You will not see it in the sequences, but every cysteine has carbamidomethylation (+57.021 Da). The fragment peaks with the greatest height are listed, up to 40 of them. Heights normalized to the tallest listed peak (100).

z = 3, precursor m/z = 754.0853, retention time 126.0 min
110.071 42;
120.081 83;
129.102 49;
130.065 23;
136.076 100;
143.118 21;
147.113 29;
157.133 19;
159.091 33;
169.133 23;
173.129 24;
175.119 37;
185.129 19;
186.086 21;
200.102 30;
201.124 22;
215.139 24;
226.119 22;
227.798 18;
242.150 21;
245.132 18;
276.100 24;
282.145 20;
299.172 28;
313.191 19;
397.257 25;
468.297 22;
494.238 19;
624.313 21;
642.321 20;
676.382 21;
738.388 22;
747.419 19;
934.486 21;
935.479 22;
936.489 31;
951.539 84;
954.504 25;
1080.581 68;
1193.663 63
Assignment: QGLQSQIAQILEGGQQLAHLK
Estimated probability: 99%
Other candidates: none
PTMs: none | Theoretical neutral mass: 2259.2335 Da | Mass error: +0.2 ppm | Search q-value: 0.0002 | Organism: Mus musculus
Explained peaks:
110.071 → imm H
129.102 → y1-H2O
147.113 → y1
157.133 → int IA-CO
185.129 → int IA
186.086 → b2
200.102 → int AQ
242.150 → int LQ
282.145 → b3-NH3
299.172 → b3
397.257 → y3
468.297 → y4
624.313 → b6-H2O
642.321 → b6
936.489 → b9-H2O
951.539 → y9
954.504 → b9
1080.581 → y10
1193.663 → y11

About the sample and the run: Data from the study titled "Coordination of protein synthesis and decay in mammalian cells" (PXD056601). Organism of origin: Mus musculus. The proteins had been digested by trypsin. Tandem mass spectra were obtained on Orbitrap Exploris 480 by means of HCD fragmentation.